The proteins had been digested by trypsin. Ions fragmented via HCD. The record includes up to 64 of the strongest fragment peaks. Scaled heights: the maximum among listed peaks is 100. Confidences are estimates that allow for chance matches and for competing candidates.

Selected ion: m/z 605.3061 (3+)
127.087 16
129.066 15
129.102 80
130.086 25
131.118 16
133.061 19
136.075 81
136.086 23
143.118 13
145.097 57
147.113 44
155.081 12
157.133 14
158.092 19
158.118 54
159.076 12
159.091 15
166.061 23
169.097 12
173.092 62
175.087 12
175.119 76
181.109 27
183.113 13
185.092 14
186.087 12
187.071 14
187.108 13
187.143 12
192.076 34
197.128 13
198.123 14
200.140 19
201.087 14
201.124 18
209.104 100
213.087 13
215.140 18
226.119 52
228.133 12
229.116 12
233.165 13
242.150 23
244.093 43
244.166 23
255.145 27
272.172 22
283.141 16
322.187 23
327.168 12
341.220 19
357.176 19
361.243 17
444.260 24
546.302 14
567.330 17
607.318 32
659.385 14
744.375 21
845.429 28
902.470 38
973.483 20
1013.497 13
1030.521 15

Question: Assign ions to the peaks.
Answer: 136.075 [imm Y], 158.092 [y1-NH3], 175.119 [y1], 181.109 [a2], 209.104 [b2], 255.145 [y2-NH3], 272.172 [y2], 283.141 [b5++], 322.187 [b3], 357.176 [int LQD], 444.260 [y4], 607.318 [y5], 744.375 [y6], 845.429 [y7], 973.483 [y8]

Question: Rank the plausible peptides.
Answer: AHLQDYIQTHYTAPR 99%

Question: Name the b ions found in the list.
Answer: b2, b3 and b5.

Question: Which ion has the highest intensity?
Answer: m/z 209.104 corresponds to b2, i.e. the first 2 residues (AH), charge 1+.